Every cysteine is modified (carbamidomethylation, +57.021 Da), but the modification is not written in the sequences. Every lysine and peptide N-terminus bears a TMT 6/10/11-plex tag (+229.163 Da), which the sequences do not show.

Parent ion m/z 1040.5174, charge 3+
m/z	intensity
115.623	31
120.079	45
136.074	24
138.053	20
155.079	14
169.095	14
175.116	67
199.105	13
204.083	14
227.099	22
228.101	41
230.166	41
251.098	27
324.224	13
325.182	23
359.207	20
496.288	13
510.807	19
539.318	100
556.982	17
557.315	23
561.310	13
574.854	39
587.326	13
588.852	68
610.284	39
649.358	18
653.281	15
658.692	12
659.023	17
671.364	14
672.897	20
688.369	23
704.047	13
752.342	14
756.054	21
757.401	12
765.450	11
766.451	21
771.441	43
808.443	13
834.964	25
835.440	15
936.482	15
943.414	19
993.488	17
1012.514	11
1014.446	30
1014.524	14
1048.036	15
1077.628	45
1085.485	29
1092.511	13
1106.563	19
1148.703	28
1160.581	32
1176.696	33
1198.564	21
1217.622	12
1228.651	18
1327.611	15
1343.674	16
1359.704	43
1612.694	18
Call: KNFATGVPAVSM[+15.9949]DELAAFADSYGQR (90%)
Theoretical neutral mass: 3118.5799 Da | Precursor mass error: -15.9 ppm | Share of listed intensity explained: 44% | Bond coverage: 11 of 24 | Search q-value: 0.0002 | Protein match: Immunoglobulin-like domain-containing receptor 2 (Ildr2, B5TVM2) | Position in protein: 430-454 | Organism: Mus musculus
Assignments: [(539.318, "b6^2"), (588.852, "b7^2"), (175.116, "y1"), (1077.628, "b6"), (120.079, "immonium F"), (230.166, "cleaved tag"), (610.284, "y5"), (1176.696, "b7"), (1014.446, "y9"), (1085.485, "y10"), (1148.703, "a7"), (136.074, "immonium Y"), (325.182, "internal GVPA"), (1198.564, "y11"), (672.897, "b9^2"), (943.414, "y8"), (510.807, "b5^2"), (1612.694, "y15-CH4SO"), (1327.611, "y12")]

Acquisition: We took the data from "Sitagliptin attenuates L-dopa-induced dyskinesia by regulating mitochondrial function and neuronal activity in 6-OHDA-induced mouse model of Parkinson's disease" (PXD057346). The sample originates from Mus musculus. The peptides come from proteins digested with trypsin. The spectra come from Orbitrap Exploris 240, and fragmentation was by HCD.